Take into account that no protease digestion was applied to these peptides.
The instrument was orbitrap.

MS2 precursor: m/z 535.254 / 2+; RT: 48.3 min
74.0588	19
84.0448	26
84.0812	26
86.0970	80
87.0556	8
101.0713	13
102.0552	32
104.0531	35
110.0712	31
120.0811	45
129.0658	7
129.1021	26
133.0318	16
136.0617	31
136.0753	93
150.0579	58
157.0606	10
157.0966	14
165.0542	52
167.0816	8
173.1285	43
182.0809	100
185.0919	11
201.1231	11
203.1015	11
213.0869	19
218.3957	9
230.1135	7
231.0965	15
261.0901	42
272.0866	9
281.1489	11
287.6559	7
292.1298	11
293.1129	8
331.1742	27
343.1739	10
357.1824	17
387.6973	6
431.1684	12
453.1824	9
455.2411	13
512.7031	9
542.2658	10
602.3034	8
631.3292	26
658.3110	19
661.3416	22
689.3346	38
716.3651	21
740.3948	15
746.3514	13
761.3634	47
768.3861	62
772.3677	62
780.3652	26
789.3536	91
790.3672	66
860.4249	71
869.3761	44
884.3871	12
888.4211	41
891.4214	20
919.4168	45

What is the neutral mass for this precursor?
The neutral mass is 1068.493 Da, from (m/z − 1.00728) × 2.

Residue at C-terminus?
Tyrosine (Y)

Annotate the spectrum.
74.0588 [a1+]; 84.0448 [E-H2O immonium]; 102.0552 [E immonium]; 104.0531 [M immonium]; 136.0753 [Y immonium]; 173.1285 [a2+]; 182.0809 [y1+]; 201.1231 [b2+]; 281.1489 [y2+]; 658.3110 [b6+]; 761.3634 [a7+]; 789.3536 [b7+]; 860.4249 [a8+]; 869.3761 [y7+]; 888.4211 [b8+]

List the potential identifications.
TVERDGMVY
Conf.: 0.95